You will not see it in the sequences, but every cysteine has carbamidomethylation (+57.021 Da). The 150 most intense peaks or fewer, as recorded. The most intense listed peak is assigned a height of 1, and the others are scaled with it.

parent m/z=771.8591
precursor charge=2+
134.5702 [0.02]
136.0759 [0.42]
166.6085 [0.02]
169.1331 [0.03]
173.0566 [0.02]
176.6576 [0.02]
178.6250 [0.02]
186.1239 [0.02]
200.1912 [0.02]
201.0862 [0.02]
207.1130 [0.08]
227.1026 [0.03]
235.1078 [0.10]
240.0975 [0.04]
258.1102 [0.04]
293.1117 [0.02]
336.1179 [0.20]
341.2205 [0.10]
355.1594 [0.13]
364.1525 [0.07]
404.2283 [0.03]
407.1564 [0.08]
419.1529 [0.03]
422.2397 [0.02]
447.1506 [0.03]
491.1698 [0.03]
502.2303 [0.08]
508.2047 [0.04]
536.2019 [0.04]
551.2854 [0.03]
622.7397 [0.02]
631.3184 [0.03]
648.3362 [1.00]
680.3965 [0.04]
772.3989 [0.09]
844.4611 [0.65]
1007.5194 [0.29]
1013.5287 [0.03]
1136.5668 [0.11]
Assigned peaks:
136.0759	imm(Y)
173.0566	b2
201.0862	AE internal
207.1130	YA-CO internal
227.1026	PE internal
235.1078	YA internal
240.0975	EQ-H2O internal
258.1102	EQ internal
293.1117	EY internal
336.1179	b3
355.1594	PEQ internal
364.1525	YAE internal
404.2283	y3-H2O
407.1564	b4
422.2397	y3
502.2303	PEQF internal
508.2047	a5
536.2019	b5
551.2854	y4
631.3184	y5-NH3
648.3362	y5
844.4611	y7
1007.5194	y8
1136.5668	y9
Assignment: GDYAEYPVPEQFK [near certain]
Modified residues: none
Chemical formula: C72H99N15O23
Calculated monoisotopic mass: 1541.7038 Da
Mass error: -0.1 ppm
Share of listed intensity explained: 88%
Cleavages seen: 8 of 12
Protein match: Adenylyl cyclase-associated protein (LOC113502194, A0A7E5WFG4)
Taxon: Trichoplusia ni
Precursor neutral mass: 1541.704 Da

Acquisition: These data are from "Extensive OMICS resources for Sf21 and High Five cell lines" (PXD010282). The study's record names Spodoptera frugiperda and Trichoplusia ni. Recorded for this sample: strain: High Five; material: cells; extract: tryptic peptides, high pH reversed-phase prefractionated; method: MaxQuant Andromeda peak list, HCD FTMS. Protein cleavage by trypsin. Processing: isotope clusters collapsed and converted to charge 1; other peaks left as measured.